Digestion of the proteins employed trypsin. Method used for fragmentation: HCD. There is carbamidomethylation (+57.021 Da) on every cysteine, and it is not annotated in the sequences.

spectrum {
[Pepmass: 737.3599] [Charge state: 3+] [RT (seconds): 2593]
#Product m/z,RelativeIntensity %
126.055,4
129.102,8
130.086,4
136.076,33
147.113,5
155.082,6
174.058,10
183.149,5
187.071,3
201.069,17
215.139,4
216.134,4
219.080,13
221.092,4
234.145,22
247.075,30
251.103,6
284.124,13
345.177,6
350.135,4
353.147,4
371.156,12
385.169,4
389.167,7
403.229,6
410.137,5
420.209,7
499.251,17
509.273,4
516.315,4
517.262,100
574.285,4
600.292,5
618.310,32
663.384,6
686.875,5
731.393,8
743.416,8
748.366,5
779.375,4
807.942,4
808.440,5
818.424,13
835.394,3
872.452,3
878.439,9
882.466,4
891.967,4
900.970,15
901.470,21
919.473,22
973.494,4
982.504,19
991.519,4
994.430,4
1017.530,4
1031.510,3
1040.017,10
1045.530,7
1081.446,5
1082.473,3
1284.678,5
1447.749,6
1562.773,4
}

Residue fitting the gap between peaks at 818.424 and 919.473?
That is a gap of 101.049, so it matches threonine (T) (residue mass 101.048).

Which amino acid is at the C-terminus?
Lysine (K).

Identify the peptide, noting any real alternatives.
1. MDYGEELRSPITSLTPGESK, 99%

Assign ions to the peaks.
mz,ion
147.113,y1
234.145,y2
420.209,y4
517.262,y5
618.310,y6
731.393,y7
818.424,y8
919.473,y9
686.875,y13 2+
743.416,y14 2+
807.942,y15 2+
872.452,y16 2+
900.970,y17 2+
982.504,y18 2+
1040.017,y19 2+
247.075,b2
410.137,b3
994.430,b8
129.102,y1-H2O
130.086,y1-NH3
216.134,y2-H2O
345.177,y3-H2O
499.251,y5-H2O
901.470,y9-H2O
891.967,y17-H2O 2+
973.494,y18-H2O 2+
1031.510,y19-NH3 2+
219.080,a2
155.082,PG internal
187.071,GE internal
215.139,IT internal
221.092,YG internal
284.124,PGE internal
350.135,YGE internal
371.156,PGES internal
385.169,TPGE internal
136.076,Y immonium
808.440,y15 2+ iso1

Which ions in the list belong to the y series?
y1, y2, y4, y5, y6, y7, y8, y9, y13, y14, y15, y16, y17, y18 and y19.

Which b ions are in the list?
b2, b3 and b8.

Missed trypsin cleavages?
The missed-cleavage count is 1, with no cut after R8.